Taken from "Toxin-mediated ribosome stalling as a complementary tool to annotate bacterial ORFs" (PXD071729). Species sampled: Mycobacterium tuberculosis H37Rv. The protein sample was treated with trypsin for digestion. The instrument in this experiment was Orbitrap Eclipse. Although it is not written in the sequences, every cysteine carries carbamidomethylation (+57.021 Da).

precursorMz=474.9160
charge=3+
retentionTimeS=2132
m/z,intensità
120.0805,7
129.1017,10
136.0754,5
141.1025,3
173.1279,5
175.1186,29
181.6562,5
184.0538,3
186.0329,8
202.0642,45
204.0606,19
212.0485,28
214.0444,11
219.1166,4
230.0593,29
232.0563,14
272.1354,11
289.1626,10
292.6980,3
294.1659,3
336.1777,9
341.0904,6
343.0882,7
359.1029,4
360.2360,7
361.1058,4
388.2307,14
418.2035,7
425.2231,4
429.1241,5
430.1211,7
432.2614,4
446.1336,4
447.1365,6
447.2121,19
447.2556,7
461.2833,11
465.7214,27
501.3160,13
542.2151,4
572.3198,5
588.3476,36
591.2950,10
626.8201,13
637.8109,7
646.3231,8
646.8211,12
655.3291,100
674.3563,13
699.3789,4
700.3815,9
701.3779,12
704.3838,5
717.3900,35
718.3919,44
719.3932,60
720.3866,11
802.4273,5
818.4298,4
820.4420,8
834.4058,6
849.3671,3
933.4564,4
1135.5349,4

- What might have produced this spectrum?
  IGYRVDEETGKR (0.99)

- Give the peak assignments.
  136.08 imm Y | 175.12 y(1) | 360.24 y(3) | 461.28 y(4) | 572.32 b(5)-NH3 | 626.82 y(10)²⁺ | 646.32 y(11)-H2O²⁺ | 646.82 y(11)-NH3²⁺ | 655.33 y(11)²⁺ | 704.38 b(6) | 834.41 y(7) | 933.46 y(8)

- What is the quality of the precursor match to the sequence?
  Referenced to the computed m/z of 474.9160, the error is -0.1 ppm.

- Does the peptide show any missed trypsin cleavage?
  2: after R4 and K11.